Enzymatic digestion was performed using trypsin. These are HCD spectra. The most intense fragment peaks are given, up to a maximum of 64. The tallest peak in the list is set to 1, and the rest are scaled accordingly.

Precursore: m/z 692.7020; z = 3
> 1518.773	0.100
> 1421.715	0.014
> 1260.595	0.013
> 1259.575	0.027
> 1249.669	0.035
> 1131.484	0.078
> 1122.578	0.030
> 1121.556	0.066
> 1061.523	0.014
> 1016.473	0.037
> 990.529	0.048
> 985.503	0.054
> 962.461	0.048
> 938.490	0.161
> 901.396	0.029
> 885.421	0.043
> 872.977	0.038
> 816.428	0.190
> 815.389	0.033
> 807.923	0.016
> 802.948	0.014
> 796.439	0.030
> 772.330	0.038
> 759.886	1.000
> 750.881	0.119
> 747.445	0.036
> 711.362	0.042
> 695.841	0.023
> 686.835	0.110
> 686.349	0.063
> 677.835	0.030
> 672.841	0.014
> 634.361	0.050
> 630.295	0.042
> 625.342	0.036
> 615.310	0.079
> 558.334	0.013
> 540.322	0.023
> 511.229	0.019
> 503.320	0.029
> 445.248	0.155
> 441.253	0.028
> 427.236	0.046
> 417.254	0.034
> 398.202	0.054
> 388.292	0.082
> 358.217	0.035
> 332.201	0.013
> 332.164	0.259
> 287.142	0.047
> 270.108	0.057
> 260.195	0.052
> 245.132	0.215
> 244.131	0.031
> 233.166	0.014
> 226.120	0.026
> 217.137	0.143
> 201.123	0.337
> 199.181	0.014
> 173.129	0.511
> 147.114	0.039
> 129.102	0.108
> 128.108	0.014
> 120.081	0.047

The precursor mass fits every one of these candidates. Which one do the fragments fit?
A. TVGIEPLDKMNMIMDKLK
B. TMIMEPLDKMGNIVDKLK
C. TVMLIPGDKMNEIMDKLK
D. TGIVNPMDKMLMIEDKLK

Answer: C
Matched b and y ions by option: 8 for A, 4 for B, 20 for C and 4 for D.

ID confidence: 99%
Ions assigned:
* 129.10 = y1-H2O
* 147.11 = y1
* 173.13 = a2
* 201.12 = b2
* 217.14 = internal ML-CO
* 244.13 = internal DK
* 245.13 = internal ML
* 260.20 = y2
* 270.11 = internal PGD
* 332.16 = b3
* 358.22 = internal MLI
* 388.29 = y3
* 398.20 = internal PGDK
* 417.25 = a4
* 427.24 = b4-H2O
* 445.25 = b4
* 503.32 = y4
* 540.32 = b5-H2O
* 558.33 = b5
* 625.34 = y10(2+)
* 634.36 = y5
* 711.36 = y12(2+)
* 747.45 = y6
* 750.88 = y13-H2O(2+)
* 759.89 = y13(2+)
* 807.92 = y14-NH3(2+)
* 816.43 = y14(2+)
* 872.98 = y15(2+)
* 938.49 = y16(2+)
* 990.53 = y8
* 1249.67 = y10
* 1421.72 = y12
* 1518.77 = y13